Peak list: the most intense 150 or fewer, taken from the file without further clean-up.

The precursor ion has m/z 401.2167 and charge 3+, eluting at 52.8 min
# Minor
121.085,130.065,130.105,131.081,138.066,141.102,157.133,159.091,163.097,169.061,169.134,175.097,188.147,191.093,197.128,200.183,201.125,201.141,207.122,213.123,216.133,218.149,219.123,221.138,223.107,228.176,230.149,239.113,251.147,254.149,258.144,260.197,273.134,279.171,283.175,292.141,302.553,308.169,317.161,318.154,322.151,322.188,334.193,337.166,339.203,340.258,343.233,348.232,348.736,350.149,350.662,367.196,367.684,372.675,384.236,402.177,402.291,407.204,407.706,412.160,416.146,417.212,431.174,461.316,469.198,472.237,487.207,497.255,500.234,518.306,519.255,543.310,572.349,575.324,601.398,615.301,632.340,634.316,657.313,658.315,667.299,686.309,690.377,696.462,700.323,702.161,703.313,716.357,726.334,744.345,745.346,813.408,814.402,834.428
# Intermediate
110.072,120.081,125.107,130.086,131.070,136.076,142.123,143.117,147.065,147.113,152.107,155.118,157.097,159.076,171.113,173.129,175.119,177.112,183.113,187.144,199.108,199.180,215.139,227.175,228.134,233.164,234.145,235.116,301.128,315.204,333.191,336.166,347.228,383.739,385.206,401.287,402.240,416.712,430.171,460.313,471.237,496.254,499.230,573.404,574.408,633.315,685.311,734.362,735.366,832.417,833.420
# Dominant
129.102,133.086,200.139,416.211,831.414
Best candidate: LTGVPTHYWK [very strong, 99%]
Molecular formula: C58H84N14O14
Precursor mass error: -0.7 ppm
Intensity explained: 42%
Cleavages seen: 7 of 9
Neutral mass: 1200.628 Da
Peak identities:
m/z 110.07: imm H
m/z 129.10: y1-H2O
m/z 130.09: y1-NH3
m/z 130.11: y1-H2O 13C
m/z 136.08: imm Y
m/z 147.11: y1
m/z 159.09: imm W
m/z 187.14: a2
m/z 188.15: a2 13C
m/z 197.13: b2-H2O
m/z 215.14: b2
m/z 254.15: b3-H2O
m/z 258.14: int. TGV
m/z 317.16: y4++
m/z 318.15: int. PTH-H2O
m/z 333.19: y2
m/z 334.19: y2 13C
m/z 336.17: int. PTH
m/z 337.17: int. PTH 13C
m/z 367.68: y5++
m/z 402.18: int. THY
m/z 407.20: y6-H2O++
m/z 407.71: y6-H2O++ 13C
m/z 416.21: y6++
m/z 416.71: y6++ 13C
m/z 417.21: y6++ 13C2
m/z 487.21: int. HYW
m/z 496.25: y3
m/z 497.26: y3 13C
m/z 499.23: int. PTHY
m/z 500.23: int. PTHY 13C
m/z 615.30: y4-H2O
m/z 633.32: y4
m/z 634.32: y4 13C
m/z 685.31: int. PTHYW
m/z 686.31: int. PTHYW 13C
m/z 716.36: y5-H2O
m/z 734.36: y5
m/z 735.37: y5 13C
m/z 813.41: y6-H2O
m/z 831.41: y6
m/z 832.42: y6 13C
m/z 833.42: y6 13C2
m/z 834.43: y6 13C3

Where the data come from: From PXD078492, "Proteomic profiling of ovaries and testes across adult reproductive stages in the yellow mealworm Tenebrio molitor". This sample is of Tenebrio molitor origin. Enzyme: trypsin. Fragmentation was carried out by HCD, with Q Exactive HF as the instrument.